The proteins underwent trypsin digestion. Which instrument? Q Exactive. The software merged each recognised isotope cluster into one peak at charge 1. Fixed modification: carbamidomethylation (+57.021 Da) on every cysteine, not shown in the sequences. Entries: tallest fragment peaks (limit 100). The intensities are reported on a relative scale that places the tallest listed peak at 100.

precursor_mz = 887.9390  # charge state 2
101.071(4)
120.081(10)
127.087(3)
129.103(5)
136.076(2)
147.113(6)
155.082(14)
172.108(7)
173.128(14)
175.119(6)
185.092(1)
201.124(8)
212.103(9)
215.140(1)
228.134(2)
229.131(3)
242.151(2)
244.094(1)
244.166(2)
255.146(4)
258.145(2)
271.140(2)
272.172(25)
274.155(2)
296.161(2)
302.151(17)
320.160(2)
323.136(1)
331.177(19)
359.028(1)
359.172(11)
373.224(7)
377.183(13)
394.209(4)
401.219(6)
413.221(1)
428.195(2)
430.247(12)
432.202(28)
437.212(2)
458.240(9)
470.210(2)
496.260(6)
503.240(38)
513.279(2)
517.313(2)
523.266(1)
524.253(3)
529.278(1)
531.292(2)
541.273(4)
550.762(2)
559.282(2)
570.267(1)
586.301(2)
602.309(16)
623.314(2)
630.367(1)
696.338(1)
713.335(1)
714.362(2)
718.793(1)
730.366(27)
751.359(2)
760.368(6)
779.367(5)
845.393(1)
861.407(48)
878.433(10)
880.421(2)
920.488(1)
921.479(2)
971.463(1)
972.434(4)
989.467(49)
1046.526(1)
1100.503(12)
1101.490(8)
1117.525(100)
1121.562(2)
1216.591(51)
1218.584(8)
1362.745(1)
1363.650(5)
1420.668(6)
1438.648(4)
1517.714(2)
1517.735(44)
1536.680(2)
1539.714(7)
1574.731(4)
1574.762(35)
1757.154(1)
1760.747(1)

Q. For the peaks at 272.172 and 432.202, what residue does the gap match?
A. A difference of 160.030 is observed; it matches cysteine (C) with carbamidomethylation, residue mass 160.031.

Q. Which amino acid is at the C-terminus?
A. Arginine, R.

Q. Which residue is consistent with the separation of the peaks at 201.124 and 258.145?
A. The gap is 57.021, which matches glycine (G), residue mass 57.021.

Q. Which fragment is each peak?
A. 175.119 = y1 | 272.172 = y2 | 432.202 = y3 | 503.240 = y4 | 602.309 = y5 | 730.366 = y6 | 861.407 = y7 | 989.467 = y8 | 1117.525 = y9 | 1216.591 = y10 | 1363.650 = y11 | 1517.735 = y13 | 1574.762 = y14 | 201.124 = b2 | 258.145 = b3 | 559.282 = b6 | 255.146 = y2-NH3 | 713.335 = y6-NH3 | 972.434 = y8-NH3 | 1100.503 = y9-NH3 | 779.367 = y14-NH3²⁺ | 394.209 = b5-H2O | 541.273 = b6-H2O | 173.128 = a2 | 531.292 = a6 | 127.087 = GP-CO internal | 155.082 = GP internal | 212.103 = GPG internal | 228.134 = VQ internal | 302.151 = PGF internal | 359.172 = GPGF internal | 401.219 = PGFV internal | 428.195 = VACP internal | 529.278 = PGFVQ internal | 101.071 = immonium Q | 120.081 = immonium F

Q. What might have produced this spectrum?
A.
1) SIGPGFVQQMQVACPR: near certain, 99%

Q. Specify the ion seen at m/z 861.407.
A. The ion observed at m/z 861.407 is y7. It represents the last 7 residues (MQVACPR), charge 1+.

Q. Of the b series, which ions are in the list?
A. b2, b3 and b6.

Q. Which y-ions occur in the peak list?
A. y1, y2, y3, y4, y5, y6, y7, y8, y9, y10, y11, y13 and y14.

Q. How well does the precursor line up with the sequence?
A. m/z (calc) = 887.9400; error = -1.1 ppm.